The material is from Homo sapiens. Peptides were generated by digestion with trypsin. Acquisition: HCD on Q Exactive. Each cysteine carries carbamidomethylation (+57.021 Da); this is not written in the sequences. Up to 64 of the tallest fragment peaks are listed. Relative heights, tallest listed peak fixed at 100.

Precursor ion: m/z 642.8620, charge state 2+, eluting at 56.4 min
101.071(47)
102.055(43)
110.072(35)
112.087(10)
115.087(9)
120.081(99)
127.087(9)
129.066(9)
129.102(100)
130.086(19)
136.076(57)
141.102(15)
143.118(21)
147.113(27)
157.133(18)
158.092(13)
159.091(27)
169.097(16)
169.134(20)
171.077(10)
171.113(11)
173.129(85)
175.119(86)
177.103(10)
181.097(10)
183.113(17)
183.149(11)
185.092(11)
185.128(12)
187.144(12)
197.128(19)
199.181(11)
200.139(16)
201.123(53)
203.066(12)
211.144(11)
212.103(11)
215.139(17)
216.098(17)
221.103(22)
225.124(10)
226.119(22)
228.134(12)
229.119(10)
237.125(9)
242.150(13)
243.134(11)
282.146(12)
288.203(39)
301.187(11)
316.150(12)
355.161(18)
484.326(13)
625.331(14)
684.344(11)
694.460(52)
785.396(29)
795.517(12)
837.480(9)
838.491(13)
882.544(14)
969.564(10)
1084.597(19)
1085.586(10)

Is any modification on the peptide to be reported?
The answer is no.

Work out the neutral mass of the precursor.
Neutral mass: 1283.709 Da; formula: (m/z − 1.00728) × 2.

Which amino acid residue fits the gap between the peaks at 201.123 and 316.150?
The peaks are 115.027 apart, matching aspartate (D) with residue mass 115.027.

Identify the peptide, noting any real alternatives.
SLDSSTPLPIVR [99%]

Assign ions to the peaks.
  112.087 imm(R-NH3)
  158.092 y1-NH3
  173.129 a2
  175.119 y1
  183.113 b2-H2O
  201.123 b2
  316.150 b3
  484.326 y4
  694.460 y6
  795.517 y7
  882.544 y8
  969.564 y9
  1084.597 y10

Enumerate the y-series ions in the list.
y1, y4, y6, y7, y8, y9 and y10.

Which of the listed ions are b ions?
b2 and b3.